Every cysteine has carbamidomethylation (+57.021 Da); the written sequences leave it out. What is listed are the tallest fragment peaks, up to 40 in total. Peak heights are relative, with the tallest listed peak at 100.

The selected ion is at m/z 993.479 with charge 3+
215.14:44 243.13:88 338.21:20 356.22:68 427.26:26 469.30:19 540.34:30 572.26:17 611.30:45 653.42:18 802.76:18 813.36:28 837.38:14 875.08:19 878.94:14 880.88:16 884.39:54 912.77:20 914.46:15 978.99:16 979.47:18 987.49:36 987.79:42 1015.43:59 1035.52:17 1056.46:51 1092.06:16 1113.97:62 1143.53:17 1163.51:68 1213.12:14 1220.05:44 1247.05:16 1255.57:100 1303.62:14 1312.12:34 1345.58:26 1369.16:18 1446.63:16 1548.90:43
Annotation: 611.30 (y5) | 813.36 (y7) | 884.39 (y8) | 1015.43 (y9) | 1143.53 (y10) | 572.26 (y10²⁺) | 1345.58 (y12) | 1446.63 (y13) | 880.88 (y16²⁺) | 1056.46 (y19²⁺) | 1113.97 (y20²⁺) | 1163.51 (y21²⁺) | 1220.05 (y22²⁺) | 1255.57 (y23²⁺) | 1312.12 (y24²⁺) | 875.08 (y24³⁺) | 912.77 (y25³⁺) | 243.13 (b2) | 356.22 (b3) | 469.30 (b4) | 540.34 (b5) | 653.42 (b6) | 1247.05 (y23-NH3²⁺) | 338.21 (b3-H2O) | 215.14 (a2)
Call: ELLIALVDHVDANETSDKMASDFMASR - very high
Molecular formula: C126H204N34O45S2; Intensity explained: 75%; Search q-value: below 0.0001; Species: Nematostella vectensis; Order not fixed by the main ion series: E1-L2, H9-D11, A12-E14, S16-D17, S21-D22, F23-R27

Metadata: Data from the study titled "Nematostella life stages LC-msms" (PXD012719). The sample material stems from Nematostella vectensis. Proteins were cut into peptides with trypsin. The peptide ions were fragmented by HCD; the mass spectrometer was Q Exactive.